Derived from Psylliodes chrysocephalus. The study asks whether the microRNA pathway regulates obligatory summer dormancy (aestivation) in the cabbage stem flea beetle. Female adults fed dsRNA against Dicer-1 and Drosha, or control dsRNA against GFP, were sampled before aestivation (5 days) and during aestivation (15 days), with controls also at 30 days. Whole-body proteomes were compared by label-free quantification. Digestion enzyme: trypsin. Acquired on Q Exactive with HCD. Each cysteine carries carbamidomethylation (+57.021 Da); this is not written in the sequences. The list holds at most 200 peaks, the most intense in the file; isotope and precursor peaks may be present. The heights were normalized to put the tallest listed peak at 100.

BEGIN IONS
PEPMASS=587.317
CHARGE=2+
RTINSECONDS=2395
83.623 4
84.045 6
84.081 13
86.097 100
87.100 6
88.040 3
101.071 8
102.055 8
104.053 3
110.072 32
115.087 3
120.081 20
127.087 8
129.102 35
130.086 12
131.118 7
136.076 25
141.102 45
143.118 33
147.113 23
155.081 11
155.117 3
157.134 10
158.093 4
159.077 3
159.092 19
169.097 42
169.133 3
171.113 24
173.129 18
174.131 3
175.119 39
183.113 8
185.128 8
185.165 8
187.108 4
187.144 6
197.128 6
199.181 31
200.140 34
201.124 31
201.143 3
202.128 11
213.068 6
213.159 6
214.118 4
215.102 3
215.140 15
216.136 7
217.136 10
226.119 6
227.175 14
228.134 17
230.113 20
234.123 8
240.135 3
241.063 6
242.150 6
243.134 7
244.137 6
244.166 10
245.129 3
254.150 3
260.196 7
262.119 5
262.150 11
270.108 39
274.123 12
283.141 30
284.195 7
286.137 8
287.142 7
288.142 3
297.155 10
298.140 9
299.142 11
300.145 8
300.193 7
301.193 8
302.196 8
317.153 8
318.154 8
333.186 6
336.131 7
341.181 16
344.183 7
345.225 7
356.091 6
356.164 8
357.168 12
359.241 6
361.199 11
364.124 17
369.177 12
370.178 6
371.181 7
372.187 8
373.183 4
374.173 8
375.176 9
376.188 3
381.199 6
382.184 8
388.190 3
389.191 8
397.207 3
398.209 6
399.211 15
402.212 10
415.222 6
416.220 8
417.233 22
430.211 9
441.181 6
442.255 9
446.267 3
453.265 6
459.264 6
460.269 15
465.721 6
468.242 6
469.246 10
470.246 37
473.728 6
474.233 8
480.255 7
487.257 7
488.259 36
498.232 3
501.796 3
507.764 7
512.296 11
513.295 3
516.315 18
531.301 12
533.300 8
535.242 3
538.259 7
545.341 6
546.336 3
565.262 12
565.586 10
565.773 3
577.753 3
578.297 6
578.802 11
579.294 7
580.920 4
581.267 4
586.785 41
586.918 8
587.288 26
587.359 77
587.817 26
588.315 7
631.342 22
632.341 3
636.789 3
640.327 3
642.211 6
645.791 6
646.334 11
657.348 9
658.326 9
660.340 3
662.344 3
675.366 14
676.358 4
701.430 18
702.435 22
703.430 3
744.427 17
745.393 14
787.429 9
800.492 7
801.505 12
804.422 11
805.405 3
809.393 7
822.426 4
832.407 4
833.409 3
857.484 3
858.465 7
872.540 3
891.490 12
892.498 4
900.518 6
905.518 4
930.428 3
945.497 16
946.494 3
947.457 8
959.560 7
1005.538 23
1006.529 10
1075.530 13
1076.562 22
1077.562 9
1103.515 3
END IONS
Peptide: PANFLDVGGGVK [confident, 99%]
Chemical formula: C53H84N14O16; Calculated mass: 1172.6190 Da; Intensity explained: 21%; From protein: Succinate--CoA ligase [GDP-forming] subunit beta, mitochondrial (PSYICH_LOCUS4622, A0A9P0CNI8); Position in protein: 314-325; Protein's organism: Psylliodes chrysocephalus; Peptide ends: one end was not made by the enzyme; Order not fixed by the main ion series: P1-A2, V7-V11
Ions assigned: imm(L/I) 86.10 | a2 141.10 | b2 169.10 | y1-H2O 129.10 | b3 283.14 | y10 1005.54 | y1 147.11 | y7 631.34 | imm(F) 120.08 | y6 516.32 | y8 744.43 | imm(K-NH3) 84.08 | y9 891.49 | y1-NH3 130.09 | prec-NH3 2+ 578.80 | a4 402.21 | b4 430.21 | b6 658.33 | imm(L/I) 13C 87.10 | VGG internal 214.12 | y9 13C 892.50 | y7 13C 632.34 | FLD internal 376.19 | imm(D) 88.04